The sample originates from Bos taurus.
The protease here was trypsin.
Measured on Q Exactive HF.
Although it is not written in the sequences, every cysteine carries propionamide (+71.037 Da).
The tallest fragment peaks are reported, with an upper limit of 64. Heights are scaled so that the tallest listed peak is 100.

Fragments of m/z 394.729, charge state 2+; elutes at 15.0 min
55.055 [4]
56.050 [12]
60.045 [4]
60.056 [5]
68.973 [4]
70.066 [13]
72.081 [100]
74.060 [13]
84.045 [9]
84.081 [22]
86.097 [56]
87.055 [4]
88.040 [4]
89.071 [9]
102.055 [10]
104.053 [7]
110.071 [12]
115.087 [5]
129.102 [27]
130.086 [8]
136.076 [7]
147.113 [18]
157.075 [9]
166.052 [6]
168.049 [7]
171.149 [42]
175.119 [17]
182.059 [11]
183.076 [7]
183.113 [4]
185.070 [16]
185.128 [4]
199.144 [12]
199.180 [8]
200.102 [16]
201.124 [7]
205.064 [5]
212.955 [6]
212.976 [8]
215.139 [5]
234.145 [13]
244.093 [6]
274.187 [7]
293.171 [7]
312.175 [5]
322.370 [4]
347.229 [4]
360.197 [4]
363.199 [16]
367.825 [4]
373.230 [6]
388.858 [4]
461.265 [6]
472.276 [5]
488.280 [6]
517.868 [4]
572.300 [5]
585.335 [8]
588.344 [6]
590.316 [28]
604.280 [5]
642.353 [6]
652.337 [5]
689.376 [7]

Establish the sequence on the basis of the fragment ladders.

The precursor, m/z 394.729 with charge state 2+, has neutral mass 787.443 Da.

y series, C-terminal residue first, counted from water plus a proton (19.018):
y1 147.113: +128.095 = K
y2 234.145: +87.032 = S
y3 347.229: +113.084 = L/I
y4 461.265: +114.036 = N
y5 590.316: +129.051 = E
y6 689.376: +99.060 = V
Delta mass, final y ion to intact peptide (MH+): 99.07 = V

We read the b series from the N-terminus, starting from a proton (1.007):
b2 199.144: +198.137 = possibly V + V
b? 642.353: +443.209 = residues not identified by this step
Remainder from the last b ion to MH+ minus water: 128.09 = K

The matching peptide is VVENISK; 787.444 Da is its calculated mass. The masses do not tell L from I, so that choice is not read from the ladders.

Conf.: firm, 99%
Explained peaks:
m/z 72.081: imm(V)
m/z 86.097: imm(L/I)
m/z 171.149: a2
m/z 590.316: y5
m/z 129.102: y1-H2O
m/z 84.081: imm(K-NH3)
m/z 147.113: y1
m/z 234.145: y2
m/z 199.144: b2
m/z 102.055: imm(E)
m/z 84.045: imm(E-H2O)
m/z 130.086: y1-NH3
m/z 689.376: y6
m/z 201.124: internal IS
m/z 642.353: b6
m/z 244.093: internal EN
m/z 461.265: y4
m/z 572.300: y5-H2O
m/z 60.045: imm(S)
m/z 347.229: y3
m/z 183.113: internal IS-H2O
m/z 87.055: imm(N)